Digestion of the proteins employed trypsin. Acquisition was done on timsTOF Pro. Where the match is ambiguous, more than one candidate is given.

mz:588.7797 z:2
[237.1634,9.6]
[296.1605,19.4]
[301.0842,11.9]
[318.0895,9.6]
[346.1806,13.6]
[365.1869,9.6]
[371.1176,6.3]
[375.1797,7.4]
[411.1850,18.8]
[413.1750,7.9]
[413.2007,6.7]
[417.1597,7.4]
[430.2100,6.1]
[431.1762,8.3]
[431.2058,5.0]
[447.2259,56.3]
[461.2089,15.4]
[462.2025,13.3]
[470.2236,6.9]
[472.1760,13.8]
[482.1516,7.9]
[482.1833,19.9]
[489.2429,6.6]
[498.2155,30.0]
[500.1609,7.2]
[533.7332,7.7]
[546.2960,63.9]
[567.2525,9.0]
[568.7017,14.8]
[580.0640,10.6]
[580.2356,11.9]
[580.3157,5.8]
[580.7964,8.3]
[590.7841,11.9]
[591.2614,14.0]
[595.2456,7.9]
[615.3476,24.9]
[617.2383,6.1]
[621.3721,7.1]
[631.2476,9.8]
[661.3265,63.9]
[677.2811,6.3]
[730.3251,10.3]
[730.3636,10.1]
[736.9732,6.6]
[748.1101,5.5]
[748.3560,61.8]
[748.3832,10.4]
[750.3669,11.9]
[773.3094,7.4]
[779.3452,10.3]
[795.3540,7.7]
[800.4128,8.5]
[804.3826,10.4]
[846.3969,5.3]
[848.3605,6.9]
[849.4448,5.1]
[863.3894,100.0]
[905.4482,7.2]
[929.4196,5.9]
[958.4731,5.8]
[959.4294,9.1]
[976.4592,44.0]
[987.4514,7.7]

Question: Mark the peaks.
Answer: 346.1806 [y3 +GNR], 447.2259 [y4 +T], 546.2960 [y5 +V], 661.3265 [y6 +D], 748.3560 [y7 +S], 863.3894 [y8 +D], 976.4592 [y9 +I], 631.2476 [b6], 730.3251 [b7 +V], 430.2100 [y4-NH3], 958.4731 [y9-H2O], 959.4294 [y9-NH3], 296.1605 [b3-H2O], 411.1850 [b4-H2O], 498.2155 [b5-H2O], 318.0895 [int. DSD], 417.1597 [int. DSDV], 431.1762 [int. IDSD]

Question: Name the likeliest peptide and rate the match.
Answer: EAIDSDVTGNR (high)

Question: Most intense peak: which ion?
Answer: The ion y8 gives the peak at m/z 863.3894; it corresponds to the last 8 residues (DSDVTGNR), charge 1+.